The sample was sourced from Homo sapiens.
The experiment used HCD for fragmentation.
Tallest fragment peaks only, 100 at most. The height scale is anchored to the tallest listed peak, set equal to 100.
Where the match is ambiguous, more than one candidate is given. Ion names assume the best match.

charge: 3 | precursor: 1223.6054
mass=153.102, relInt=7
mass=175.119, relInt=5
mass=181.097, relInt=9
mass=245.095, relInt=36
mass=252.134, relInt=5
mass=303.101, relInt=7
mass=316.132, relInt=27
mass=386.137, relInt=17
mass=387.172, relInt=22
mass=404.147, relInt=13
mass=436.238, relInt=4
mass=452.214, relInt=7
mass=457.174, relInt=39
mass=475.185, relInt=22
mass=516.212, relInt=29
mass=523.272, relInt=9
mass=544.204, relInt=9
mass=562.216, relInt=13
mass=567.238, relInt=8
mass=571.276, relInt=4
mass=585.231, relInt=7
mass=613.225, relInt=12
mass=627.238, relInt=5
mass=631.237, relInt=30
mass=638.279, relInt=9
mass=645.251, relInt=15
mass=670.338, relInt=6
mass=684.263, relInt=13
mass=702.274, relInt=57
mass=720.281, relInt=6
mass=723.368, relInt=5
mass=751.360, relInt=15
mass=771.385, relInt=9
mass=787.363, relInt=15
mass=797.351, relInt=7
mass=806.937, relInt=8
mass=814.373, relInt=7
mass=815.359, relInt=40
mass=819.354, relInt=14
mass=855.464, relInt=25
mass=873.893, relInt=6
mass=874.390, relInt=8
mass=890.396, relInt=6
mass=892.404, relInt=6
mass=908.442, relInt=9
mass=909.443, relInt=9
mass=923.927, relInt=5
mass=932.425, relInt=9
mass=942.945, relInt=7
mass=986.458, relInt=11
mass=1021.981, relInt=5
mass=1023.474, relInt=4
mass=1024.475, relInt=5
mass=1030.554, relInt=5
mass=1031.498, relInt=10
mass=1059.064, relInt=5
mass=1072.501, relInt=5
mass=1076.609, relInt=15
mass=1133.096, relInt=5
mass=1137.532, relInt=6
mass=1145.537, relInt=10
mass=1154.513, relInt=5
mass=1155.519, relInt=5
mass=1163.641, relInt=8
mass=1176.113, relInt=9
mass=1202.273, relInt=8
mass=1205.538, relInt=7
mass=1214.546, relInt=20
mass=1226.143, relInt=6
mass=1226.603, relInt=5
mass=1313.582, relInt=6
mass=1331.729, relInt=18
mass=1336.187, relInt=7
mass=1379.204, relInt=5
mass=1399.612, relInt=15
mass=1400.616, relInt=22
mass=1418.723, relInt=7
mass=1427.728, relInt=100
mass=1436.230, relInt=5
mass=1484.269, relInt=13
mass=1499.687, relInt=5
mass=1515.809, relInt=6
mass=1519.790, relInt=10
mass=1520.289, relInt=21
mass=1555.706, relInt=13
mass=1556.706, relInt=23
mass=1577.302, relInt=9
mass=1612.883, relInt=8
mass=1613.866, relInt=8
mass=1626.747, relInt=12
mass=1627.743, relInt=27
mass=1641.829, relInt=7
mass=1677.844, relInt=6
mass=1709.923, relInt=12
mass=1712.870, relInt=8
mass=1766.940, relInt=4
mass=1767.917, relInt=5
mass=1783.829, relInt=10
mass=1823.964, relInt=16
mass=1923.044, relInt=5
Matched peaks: 175.119 is y1, 1076.609 is y9, 1163.641 is y10, 1331.729 is y12, 1515.809 is y14, 806.937 is y15^2+, 1709.923 is y16, 855.464 is y16^2+, 1766.940 is y17, 1823.964 is y18, 1923.044 is y19, 1030.554 is y20^2+, 1059.064 is y21^2+, 1176.113 is y23^2+, 1379.204 is y27^2+, 1427.728 is y28^2+, 1484.269 is y29^2+, 1519.790 is y30^2+, 1577.302 is y31^2+, 1641.829 is y32^2+, 1712.870 is y34^2+, 245.095 is b2, 316.132 is b3, 387.172 is b4, 516.212 is b5, 631.237 is b6, 702.274 is b7, 815.359 is b8, 873.893 is b17^2+, 1418.723 is y28-H2O^2+, 181.097 is b2-CH4SO, 252.134 is b3-CH4SO, 452.214 is b5-CH4SO, 567.238 is b6-CH4SO, 613.225 is b6-H2O, 638.279 is b7-CH4SO, 684.263 is b7-H2O, 751.360 is b8-CH4SO, 797.351 is b8-H2O, 787.363 is a8, 1202.273 is parent-CH4SO^3+, 874.390 is b17^2+ isotope, 1520.289 is y30^2+ isotope
Proposed peptides:
  PM[Oxidation]AAEDALPSGYVSFGHVGGPPPSPASPSIQYSILR (confidence 0.99)
Chemical formula: C165H250N42O51S
Calculated monoisotopic mass: 3667.7981 Da
Cleavages seen: 21 of 35
From protein: Reticulon-1 (RTN1, Q16799)
Protein positions: 420-455
Protein's organism: Homo sapiens
Neutral mass: 3667.794 Da
Stretches of unproven order: P1-M2, S10-V13, S14-F15, P23-S24, P25-A26, P28-L35